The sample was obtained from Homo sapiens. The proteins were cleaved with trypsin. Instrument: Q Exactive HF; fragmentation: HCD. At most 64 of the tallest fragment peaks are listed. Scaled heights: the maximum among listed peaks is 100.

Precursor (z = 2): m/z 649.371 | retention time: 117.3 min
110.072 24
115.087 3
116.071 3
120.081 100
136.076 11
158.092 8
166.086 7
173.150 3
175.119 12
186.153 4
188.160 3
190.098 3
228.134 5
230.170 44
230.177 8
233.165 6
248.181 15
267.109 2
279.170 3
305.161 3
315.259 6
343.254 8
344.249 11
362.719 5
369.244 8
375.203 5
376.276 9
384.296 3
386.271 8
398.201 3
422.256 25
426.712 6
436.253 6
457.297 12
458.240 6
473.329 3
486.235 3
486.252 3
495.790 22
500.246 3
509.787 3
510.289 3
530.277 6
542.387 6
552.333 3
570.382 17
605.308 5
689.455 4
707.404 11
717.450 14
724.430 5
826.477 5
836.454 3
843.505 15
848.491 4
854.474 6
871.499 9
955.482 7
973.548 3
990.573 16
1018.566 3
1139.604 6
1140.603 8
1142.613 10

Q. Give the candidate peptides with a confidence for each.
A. (+229.16)-INLFMQFR (confidence 99%)

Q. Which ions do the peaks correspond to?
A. 120.081 F immonium | 158.092 y1-NH3 | 175.119 y1 | 230.170 tag ion | 305.161 y2-NH3 | 315.259 a1 | 343.254 b1 | 375.203 internal-NLF | 457.297 b2 | 542.387 a3 | 570.382 b3 | 689.455 a4 | 717.450 b4 | 848.491 b5 | 955.482 y7

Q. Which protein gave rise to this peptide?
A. Inositol 1,4,5-trisphosphate-gated calcium channel ITPR3 (ITPR3, Q14573), residues 221 to 228.

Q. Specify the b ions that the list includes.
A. b1, b2, b3, b4 and b5.

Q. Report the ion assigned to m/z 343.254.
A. The peak at m/z 343.254 is assigned to b1, which represents the first residue (I), charge 1+.